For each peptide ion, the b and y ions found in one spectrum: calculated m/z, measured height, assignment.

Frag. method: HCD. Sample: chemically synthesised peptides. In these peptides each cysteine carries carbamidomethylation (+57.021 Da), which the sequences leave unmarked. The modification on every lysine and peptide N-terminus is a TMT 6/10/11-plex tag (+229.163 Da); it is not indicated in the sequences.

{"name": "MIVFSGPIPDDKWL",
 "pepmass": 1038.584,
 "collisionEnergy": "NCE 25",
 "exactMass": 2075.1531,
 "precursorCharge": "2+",
 "peaks": {"361.211": [58, "b(1)"], "474.295": [74, "b(2)"], "573.363": [100, "b(3)"], "675.439": [78, "y(3)"], "720.432": [78, "b(4)"], "790.466": [51, "y(4)"], "807.464": [78, "b(5)"], "864.485": [34, "b(6)"], "879.997": [19, "b(12)^2"], "973.036": [46, "b(13)^2"], "1002.546": [90, "y(6)"], "1074.622": [57, "b(8)"], "1212.683": [39, "y(8)"], "1269.704": [43, "y(9)"], "1286.702": [19, "b(10)"], "1356.736": [56, "y(10)"], "1401.729": [30, "b(11)"], "1503.804": [39, "y(11)"], "1602.873": [21, "y(12)"], "1715.957": [11, "y(13)"]}}

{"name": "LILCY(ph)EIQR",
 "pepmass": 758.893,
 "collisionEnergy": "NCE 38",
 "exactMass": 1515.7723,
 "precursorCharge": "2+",
 "peaks": {"175.119": [72, "y(1)"], "303.178": [20, "y(2)"], "343.254": [100, "b(1)"], "416.262": [23, "y(3)"], "456.338": [65, "b(2)"], "545.304": [4, "y(4)"], "569.422": [47, "b(3)"], "729.453": [24, "b(4)"], "788.334": [7, "y(5)"], "948.365": [17, "y(6)"], "972.483": [13, "b(5)"], "1061.449": [39, "y(7)"], "1101.525": [38, "b(6)"], "1174.533": [34, "y(8)"], "1214.609": [13, "b(7)"], "1342.668": [19, "b(8)"]}}

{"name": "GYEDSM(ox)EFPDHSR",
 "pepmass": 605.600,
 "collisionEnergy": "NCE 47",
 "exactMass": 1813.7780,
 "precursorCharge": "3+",
 "peaks": {"175.119": [34, "y(1)"], "200.109": [4, "y(3)^2"], "257.622": [1, "y(4)^2"], "262.151": [16, "y(2)"], "287.192": [21, "b(1)"], "306.148": [8, "y(5)^2"], "399.210": [83, "y(3)"], "450.255": [43, "b(2)"], "514.237": [15, "y(4)"], "579.298": [41, "b(3)"], "611.290": [42, "y(5)"], "694.325": [100, "b(4)"], "758.358": [7, "y(6)"], "781.357": [33, "b(5)"], "887.401": [4, "y(7)"], "928.392": [2, "b(6)"]}}

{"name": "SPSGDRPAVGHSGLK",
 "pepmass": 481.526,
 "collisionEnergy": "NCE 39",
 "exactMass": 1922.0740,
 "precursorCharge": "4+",
 "peaks": {"245.184": [3, "y(2)^2"], "317.202": [8, "b(1)"], "376.276": [32, "y(1)"], "385.740": [2, "y(5)^2"], "414.255": [1, "b(2)"], "415.222": [10, "b(6)^2"], "430.897": [7, "b(11)^3"], "459.907": [7, "b(12)^3"], "478.914": [6, "b(13)^3"], "489.360": [12, "y(2)"], "499.267": [7, "b(8)^2"], "501.287": [5, "b(3)"], "516.609": [3, "b(14)^3"], "536.300": [2, "y(14)^3"], "546.381": [28, "y(3)"], "548.801": [8, "b(9)^2"], "558.308": [3, "b(4)"], "577.312": [100, "b(10)^2"], "633.413": [30, "y(4)"], "645.841": [7, "b(11)^2"], "689.357": [2, "b(12)^2"], "717.868": [2, "b(13)^2"], "774.410": [1, "b(14)^2"]}}